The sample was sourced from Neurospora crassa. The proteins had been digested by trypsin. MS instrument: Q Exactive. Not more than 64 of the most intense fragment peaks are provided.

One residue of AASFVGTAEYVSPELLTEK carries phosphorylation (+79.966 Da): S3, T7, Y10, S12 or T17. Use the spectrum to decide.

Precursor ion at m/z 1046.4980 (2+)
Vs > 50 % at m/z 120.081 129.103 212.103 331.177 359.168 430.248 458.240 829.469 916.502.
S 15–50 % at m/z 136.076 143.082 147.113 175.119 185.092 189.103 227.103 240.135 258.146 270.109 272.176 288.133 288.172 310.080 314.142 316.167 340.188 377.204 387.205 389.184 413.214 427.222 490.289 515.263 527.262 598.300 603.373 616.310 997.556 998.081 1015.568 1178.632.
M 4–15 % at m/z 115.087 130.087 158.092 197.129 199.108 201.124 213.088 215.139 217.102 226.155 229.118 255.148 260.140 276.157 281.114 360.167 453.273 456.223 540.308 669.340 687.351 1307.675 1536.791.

Placement on S3 fits b3 at 310.080 and y14 at 1536.791; placement on T7 does not. S3 accounts for b3 at 310.080, y10 at 1178.632 and y11 at 1307.675, which Y10 cannot do. A modification at S3 accounts for b3 at 310.080, y8 at 916.502 and y9 at 1015.568, whereas one at S12 does not. The site turns out to be S3: AAS[+79.9663]FVGTAEYVSPELLTEK.

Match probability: 99%
Fragment ions: 120.081 -> immonium F, 212.103 -> b3-H3PO4, 129.103 -> y1-H2O, 829.469 -> y7, 916.502 -> y8, 458.240 -> b5-H3PO4, 377.204 -> y3, 340.188 -> int PEL, 997.556 -> y9-H2O, 147.113 -> y1, 227.103 -> int PE, 490.289 -> y4, 603.373 -> y5, 143.082 -> b2, 136.076 -> immonium Y, 515.263 -> b6-H3PO4, 258.146 -> y2-H2O, 427.222 -> int SPEL, 310.080 -> b3, 1015.568 -> y9, 185.092 -> int SP, 1178.632 -> y10, 616.310 -> b7-H3PO4, 115.087 -> a2, 687.351 -> b8-H3PO4, 276.157 -> y2, 453.273 -> int PELL, 197.129 -> int LT-H2O, 130.087 -> y1-NH3, 215.139 -> int LT, 1307.675 -> y11, 1536.791 -> y14, 199.108 -> int PE-CO